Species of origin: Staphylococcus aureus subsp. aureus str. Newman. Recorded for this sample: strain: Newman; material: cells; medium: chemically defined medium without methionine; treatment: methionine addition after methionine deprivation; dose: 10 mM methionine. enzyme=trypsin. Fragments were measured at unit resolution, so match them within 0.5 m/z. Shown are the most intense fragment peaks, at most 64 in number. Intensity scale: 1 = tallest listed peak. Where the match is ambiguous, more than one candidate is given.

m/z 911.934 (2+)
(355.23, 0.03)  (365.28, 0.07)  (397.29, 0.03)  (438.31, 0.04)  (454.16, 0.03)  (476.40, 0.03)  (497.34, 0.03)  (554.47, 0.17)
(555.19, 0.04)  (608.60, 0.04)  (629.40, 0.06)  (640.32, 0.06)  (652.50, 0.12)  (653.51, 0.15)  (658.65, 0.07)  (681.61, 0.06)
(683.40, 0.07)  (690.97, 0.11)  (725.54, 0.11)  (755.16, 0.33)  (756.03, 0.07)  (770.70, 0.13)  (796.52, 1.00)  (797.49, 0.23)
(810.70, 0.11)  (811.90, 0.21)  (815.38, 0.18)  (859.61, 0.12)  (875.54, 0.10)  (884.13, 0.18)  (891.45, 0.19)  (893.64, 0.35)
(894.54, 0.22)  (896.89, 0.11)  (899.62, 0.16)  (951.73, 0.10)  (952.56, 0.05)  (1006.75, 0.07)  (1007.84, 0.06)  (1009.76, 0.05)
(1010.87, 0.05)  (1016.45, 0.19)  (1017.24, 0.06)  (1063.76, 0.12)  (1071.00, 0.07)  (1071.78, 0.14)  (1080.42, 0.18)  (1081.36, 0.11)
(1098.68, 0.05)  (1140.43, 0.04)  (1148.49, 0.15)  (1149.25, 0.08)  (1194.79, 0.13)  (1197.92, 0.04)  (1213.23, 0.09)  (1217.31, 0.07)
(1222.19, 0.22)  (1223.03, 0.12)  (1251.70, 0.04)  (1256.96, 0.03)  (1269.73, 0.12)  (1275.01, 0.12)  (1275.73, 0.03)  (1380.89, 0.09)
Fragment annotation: 497.34 [y4] | 554.47 [y5 +G] | 653.51 [y6 +V] | 891.45 [y8 +TH] | 1006.75 [y9 +D] | 1063.76 [y10 +G] | 1194.79 [y11 +M] | 1380.89 [y13 +GE] | 690.97 [y13²⁺] | 755.16 [y14²⁺ +E] | 629.40 [b6] | 1269.73 [b12] | 1251.70 [b12-H2O]
Top candidate: AEIEGEMGDTHVGLQAR[Label:13C(6)15N(4)]
Confidence: 99%
Calculated monoisotopic mass: 1821.8555 Da
Backbone bonds with an ion: 9 of 16
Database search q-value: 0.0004
Protein match: Protein RecA (recA, A6QGI4)
Measured neutral mass: 1821.853 Da